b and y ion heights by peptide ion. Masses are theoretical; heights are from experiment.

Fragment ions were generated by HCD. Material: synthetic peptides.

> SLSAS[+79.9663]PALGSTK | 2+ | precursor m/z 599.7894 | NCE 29
147.113 17 y1
201.123 67 b2
248.160 5 y2
288.155 18 b3
335.193 6 y3
337.198 7 y7²⁺
392.214 32 y4
456.215 4 y9²⁺
499.731 20 y10²⁺
505.298 17 y5
576.335 12 y6
673.388 100 y7
840.386 32 y8
911.423 17 y9
998.455 77 y10

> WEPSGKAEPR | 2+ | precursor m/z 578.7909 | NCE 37
175.119 10 y1
272.172 71 y2
300.677 3 y5²⁺
316.129 12 b2
329.188 6 y6²⁺
372.704 17 y7²⁺
401.214 4 y3
421.230 55 y8²⁺
472.251 20 y4
600.346 5 y5
657.368 23 y6
744.400 33 y7
841.453 100 y8
970.495 4 y9
982.463 1 b9

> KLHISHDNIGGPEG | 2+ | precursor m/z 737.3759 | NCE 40
205.082 6 y2
242.186 11 b2
302.135 100 y3
359.156 16 y4
379.245 22 b3
416.178 3 y5
416.227 13 b7²⁺
473.249 32 b8²⁺
492.329 18 b4
558.301 3 b10²⁺
579.361 7 b5
586.812 8 b11²⁺
716.420 7 b6
831.447 10 b7
945.490 22 b8
1058.574 5 b9
1115.596 6 b10
1172.617 11 b11

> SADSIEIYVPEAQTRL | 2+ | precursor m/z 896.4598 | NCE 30
159.076 4 b2
274.103 7 b3
361.135 12 b4
389.251 2 y3
474.219 5 b5
517.309 2 y4
588.346 6 y5
603.262 15 b6
716.346 7 b7
814.442 100 y7
879.409 5 b8
913.510 32 y8
978.478 2 b9
1076.573 54 y9
1189.658 20 y10
1318.700 24 y11
1431.784 2 y12

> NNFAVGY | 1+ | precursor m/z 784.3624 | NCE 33
182.081 3 y1
229.093 77 b2
239.103 6 y2
338.171 3 y3
376.162 100 b3
447.199 34 b4
546.267 3 b5